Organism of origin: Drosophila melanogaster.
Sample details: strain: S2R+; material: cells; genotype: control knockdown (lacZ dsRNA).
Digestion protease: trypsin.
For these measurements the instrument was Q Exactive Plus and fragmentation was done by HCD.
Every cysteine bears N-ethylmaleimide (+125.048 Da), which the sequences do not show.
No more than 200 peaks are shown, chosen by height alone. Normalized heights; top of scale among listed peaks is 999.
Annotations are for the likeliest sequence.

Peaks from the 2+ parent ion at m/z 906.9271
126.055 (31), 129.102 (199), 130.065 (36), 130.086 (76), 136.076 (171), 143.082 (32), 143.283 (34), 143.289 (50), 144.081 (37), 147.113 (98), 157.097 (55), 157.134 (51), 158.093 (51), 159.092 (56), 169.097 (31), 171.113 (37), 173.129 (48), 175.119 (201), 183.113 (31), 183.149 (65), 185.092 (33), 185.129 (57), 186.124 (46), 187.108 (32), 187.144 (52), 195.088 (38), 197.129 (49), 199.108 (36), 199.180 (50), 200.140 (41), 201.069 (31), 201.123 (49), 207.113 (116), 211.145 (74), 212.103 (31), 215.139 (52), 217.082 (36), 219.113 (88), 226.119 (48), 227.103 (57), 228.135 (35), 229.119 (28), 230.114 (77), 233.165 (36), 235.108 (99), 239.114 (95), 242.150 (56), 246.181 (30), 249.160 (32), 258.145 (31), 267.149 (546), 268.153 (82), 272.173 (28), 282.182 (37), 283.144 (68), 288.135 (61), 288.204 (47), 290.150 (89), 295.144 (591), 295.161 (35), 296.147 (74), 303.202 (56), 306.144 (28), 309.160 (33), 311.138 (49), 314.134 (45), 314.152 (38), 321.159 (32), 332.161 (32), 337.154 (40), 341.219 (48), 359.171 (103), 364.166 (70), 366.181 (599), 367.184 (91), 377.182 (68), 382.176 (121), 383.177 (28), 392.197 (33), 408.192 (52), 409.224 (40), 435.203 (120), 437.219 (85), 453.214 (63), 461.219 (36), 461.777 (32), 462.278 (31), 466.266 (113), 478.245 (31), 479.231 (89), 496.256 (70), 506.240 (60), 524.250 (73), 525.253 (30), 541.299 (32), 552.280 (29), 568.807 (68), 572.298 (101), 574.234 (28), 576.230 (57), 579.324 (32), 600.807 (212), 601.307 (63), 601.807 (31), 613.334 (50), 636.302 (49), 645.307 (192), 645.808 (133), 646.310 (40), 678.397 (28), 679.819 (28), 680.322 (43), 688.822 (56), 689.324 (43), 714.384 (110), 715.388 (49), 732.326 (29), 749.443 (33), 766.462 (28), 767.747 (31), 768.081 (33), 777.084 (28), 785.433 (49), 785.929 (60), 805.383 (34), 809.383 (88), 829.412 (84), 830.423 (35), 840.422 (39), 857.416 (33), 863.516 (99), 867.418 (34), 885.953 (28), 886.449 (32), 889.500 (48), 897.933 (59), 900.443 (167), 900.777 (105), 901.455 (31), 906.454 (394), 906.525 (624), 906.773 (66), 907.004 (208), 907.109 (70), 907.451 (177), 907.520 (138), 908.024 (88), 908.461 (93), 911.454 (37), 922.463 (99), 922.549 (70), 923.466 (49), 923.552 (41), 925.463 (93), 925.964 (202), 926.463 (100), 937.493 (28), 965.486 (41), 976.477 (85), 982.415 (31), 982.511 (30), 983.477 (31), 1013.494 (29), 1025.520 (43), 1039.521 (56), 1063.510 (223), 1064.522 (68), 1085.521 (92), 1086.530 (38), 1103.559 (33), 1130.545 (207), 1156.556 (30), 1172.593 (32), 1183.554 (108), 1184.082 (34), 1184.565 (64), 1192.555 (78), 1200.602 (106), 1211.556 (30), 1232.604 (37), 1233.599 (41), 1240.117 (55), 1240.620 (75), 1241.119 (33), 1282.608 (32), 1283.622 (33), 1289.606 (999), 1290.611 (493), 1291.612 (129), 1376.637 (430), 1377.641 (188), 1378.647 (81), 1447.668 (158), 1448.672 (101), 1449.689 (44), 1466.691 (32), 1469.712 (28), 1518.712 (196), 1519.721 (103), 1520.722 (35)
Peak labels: 1289.606 [y11] | 366.181 [b3] | 295.144 [b2] | 267.149 [a2] | 1290.611 [y11 M+1] | 1376.637 [y12] | 1063.510 [y9] | 129.102 [y1-H2O] | 1518.712 [y14] | 645.307 [y11^2+] | 1377.641 [y12 M+1] | 136.076 [imm. Y] | 1447.668 [y13] | 645.808 [y11^2+ M+1] | 1291.612 [y11 M+2] | 207.113 [SF-CO internal] | 466.266 [y4] | 714.384 [y6] | 1519.721 [y14 M+1] | 1448.672 [y13 M+1] | 235.108 [SF internal] | 147.113 [y1] | 367.184 [b3 M+1] | 290.150 [FAA internal] | 219.113 [FA internal] | 976.477 [y8] | 437.219 [b4] | 829.412 [y7] | 268.153 [a2 M+1] | 1378.647 [y12 M+2] | 1192.555 [y10] | 230.114 [AAS internal] | 130.086 [y1-NH3] | 296.147 [b2 M+1] | 524.250 [b5] | 496.256 [a5] | 1064.522 [y9 M+1] | 283.144 [FY-CO internal] | 377.182 [FAAS internal] | 506.240 [b5-H2O] | 576.230 [PESFD internal] | 227.103 [PE internal] | 688.822 [y12^2+] | 303.202 [y3] | 157.097 [GV internal] | 613.334 [y5] | 311.138 [FY internal] | 636.302 [y11-H2O^2+] | 715.388 [y6 M+1] | 314.134 [SPE internal] | 689.324 [y12^2+ M+1] | 680.322 [y12-H2O^2+ M+1] | 646.310 [y11^2+ M+2] | 409.224 [a4] | 199.108 [PE-CO internal] | 217.082 [ES internal] | 1520.722 [y14 M+2] | 185.092 [SP internal] | 143.082 [AA internal] | 212.103 [AAS-H2O internal] | 246.181 [y2] | 525.253 [b5 M+1] | 679.819 [y12-H2O^2+]
Sequence: FFAASPESFDTFYGVK, almost certain
Formula: C88H117N17O25 | Theoretical neutral mass: 1811.8407 Da | Share of listed intensity explained: 49% | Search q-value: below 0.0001 | Neutral mass: 1811.840 Da | Stretches of unproven order: none